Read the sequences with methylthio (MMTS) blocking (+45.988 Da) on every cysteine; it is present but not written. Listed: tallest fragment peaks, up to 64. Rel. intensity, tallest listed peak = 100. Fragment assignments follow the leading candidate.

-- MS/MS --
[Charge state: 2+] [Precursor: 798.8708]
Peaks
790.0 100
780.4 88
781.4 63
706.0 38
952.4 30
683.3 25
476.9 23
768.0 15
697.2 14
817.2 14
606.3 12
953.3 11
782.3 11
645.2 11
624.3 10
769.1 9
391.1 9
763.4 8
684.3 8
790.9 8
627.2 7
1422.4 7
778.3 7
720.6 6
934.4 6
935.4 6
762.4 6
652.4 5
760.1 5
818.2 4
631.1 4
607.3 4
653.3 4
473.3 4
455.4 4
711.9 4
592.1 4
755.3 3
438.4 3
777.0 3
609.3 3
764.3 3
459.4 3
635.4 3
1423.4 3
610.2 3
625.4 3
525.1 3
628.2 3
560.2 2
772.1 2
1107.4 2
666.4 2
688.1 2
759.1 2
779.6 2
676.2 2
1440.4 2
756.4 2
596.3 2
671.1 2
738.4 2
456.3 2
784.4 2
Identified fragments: 652.4 -> y5, 780.4 -> y6, 952.4 -> y8, 476.9 -> y8^2+, 706.0 -> y13^2+, 645.2 -> b7, 817.2 -> b9, 1422.4 -> b14, 635.4 -> y5-NH3, 762.4 -> y6-H2O, 763.4 -> y6-NH3, 934.4 -> y8-H2O, 1107.4 -> y10-NH3, 627.2 -> b7-H2O, 790.0 -> p-H2O^2+, 764.3 -> y6-NH3 isotope, 818.2 -> b9 isotope, 953.3 -> y8 isotope, 1423.4 -> b14 isotope
Assignment: GEASQGDGDKGTYRR, confident, 99%
Mods: none
Theoretical neutral mass: 1595.7288 Da
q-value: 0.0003
Species: Bemisia tabaci
Observed mass: 1595.727 Da

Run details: The sample comes from Bemisia tabaci. Sample details: material: whole adult insects; medium: cotton seedlings. The protease here was trypsin. What were the spectra measured on? LTQ Orbitrap Velos. Fragment masses are of low resolution, good to about 0.5 m/z.